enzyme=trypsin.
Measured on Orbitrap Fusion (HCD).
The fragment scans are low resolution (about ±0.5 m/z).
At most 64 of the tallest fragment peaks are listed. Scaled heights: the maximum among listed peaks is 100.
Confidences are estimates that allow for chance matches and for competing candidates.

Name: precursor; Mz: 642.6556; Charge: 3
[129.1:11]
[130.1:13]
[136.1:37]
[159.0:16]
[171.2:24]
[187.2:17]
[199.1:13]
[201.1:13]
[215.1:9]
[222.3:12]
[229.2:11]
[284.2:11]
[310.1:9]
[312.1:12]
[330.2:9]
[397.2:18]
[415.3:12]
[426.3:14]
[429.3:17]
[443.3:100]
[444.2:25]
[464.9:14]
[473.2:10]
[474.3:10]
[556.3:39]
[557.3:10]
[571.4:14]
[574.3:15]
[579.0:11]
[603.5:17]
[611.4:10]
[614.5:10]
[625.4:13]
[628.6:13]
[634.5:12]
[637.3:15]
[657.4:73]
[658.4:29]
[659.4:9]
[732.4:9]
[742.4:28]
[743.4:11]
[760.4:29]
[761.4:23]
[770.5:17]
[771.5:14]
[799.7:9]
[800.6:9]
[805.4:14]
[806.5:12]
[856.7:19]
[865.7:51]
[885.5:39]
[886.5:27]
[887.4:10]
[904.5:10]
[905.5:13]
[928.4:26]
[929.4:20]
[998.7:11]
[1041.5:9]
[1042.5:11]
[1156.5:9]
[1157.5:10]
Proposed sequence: GN(deam)HYTWPAIDITLPGNR
Estimated probability: 95%
PTMs: deamidation on N2 | Chemical formula: C87H128N24O26 | Monoisotopic mass: 1924.9432 Da | Cleavages seen: 11 of 16 | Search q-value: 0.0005 | Precursor neutral mass: 1924.945 Da
Assigned peaks:
[129.1:11] <unknown>
[130.1:13] <unknown>
[136.1:37] <immonium Y>
[159.0:16] <immonium W>
[171.2:24] <unknown>
[187.2:17] <unknown>
[199.1:13] <unknown>
[201.1:13] <unknown>
[215.1:9] <unknown>
[222.3:12] <y4++>
[229.2:11] <unknown>
[284.2:11] <unknown>
[310.1:9] <b3>
[312.1:12] <unknown>
[330.2:9] <unknown>
[397.2:18] <unknown>
[415.3:12] <unknown>
[426.3:14] <y4-NH3>
[429.3:17] <b7++>
[443.3:100] <y4>
[444.2:25] <y4 iso1>
[464.9:14] <b8++>
[473.2:10] <b4>
[474.3:10] <unknown>
[556.3:39] <y5>
[557.3:10] <y5 iso1>
[571.4:14] <unknown>
[574.3:15] <b5>
[579.0:11] <b10++>
[603.5:17] <unknown>
[611.4:10] <unknown>
[614.5:10] <unknown>
[625.4:13] <unknown>
[628.6:13] <unknown>
[634.5:12] <unknown>
[637.3:15] <unknown>
[657.4:73] <y6>
[658.4:29] <y6 iso1>
[659.4:9] <unknown>
[732.4:9] <a6>
[742.4:28] <b13++ or b6-H2O>
[743.4:11] <unknown>
[760.4:29] <b6>
[761.4:23] <unknown>
[770.5:17] <y7>
[771.5:14] <unknown>
[799.7:9] <unknown>
[800.6:9] <unknown>
[805.4:14] <unknown>
[806.5:12] <unknown>
[856.7:19] <unknown>
[865.7:51] <unknown>
[885.5:39] <y8>
[886.5:27] <y8 iso1>
[887.4:10] <unknown>
[904.5:10] <unknown>
[905.5:13] <unknown>
[928.4:26] <b8>
[929.4:20] <b8 iso1>
[998.7:11] <unknown>
[1041.5:9] <b9>
[1042.5:11] <unknown>
[1156.5:9] <b10>
[1157.5:10] <unknown>